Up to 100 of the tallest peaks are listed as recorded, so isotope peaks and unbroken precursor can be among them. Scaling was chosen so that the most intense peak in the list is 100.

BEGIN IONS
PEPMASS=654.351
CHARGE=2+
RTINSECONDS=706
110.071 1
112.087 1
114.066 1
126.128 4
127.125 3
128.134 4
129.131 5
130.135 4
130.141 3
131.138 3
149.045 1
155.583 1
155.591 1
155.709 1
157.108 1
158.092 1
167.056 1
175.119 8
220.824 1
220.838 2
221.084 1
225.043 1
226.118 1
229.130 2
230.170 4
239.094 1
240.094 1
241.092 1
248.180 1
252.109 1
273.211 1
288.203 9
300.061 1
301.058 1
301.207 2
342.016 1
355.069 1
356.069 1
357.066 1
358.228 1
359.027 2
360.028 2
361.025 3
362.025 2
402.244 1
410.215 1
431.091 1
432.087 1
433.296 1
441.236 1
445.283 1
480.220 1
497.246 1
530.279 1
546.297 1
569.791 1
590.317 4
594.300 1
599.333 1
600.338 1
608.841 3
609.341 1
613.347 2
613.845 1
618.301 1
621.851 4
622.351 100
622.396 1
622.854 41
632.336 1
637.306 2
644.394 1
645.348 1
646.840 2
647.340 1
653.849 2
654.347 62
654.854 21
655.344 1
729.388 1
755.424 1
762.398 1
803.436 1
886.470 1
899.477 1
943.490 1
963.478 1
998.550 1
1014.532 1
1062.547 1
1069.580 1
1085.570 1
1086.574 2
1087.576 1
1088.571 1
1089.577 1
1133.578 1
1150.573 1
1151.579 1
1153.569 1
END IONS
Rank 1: (tmt)-AGM(ox)GTVGSGVAR (60%)
Assigned peaks:
ion	m/z
immonium R-NH3	112.087
reporter ion	126.128
reporter ion	127.125
reporter ion	128.134
reporter ion	129.131
reporter ion	130.135
reporter ion	130.141
reporter ion	131.138
y1-H2O	157.108
y1-NH3	158.092
y1	175.119
y2-NH3	229.130
cleaved tag	230.170
a1	273.211
b1	301.207
b2	358.228
y4	402.244
y6	546.297
b5-CH4SO	599.333
parent-CH4SO²⁺	622.351
parent-CH4SO²⁺ isotope	622.854
parent-H2O²⁺	645.348
parent²⁺	654.347
parent²⁺ isotope	654.854
y8-NH3	729.388
b7-CH4SO	755.424
b6	762.398
y9	803.436
y10-CH4SO	886.470
b9-CH4SO	899.477
y11-CH4SO	943.490
b9	963.478
b10-CH4SO	998.550
b10	1062.547
b11-CH4SO	1069.580
b11	1133.578

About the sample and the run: Sample: Oceanidesulfovibrio marinus. Cells lysed by sonication in 8 M urea; reduced, alkylated, trypsin digested; TMT labelled, pooled; high-pH reverse-phase fractionation; nanoLC-MS/MS on Q Exactive Plus, NSI positive mode, data-dependent acquisition. Conditions of this sample: run type: fraction series; strain: CS1; material: cells. The digesting enzyme was trypsin. MS/MS on Q Exactive Plus, fragmentation by HCD.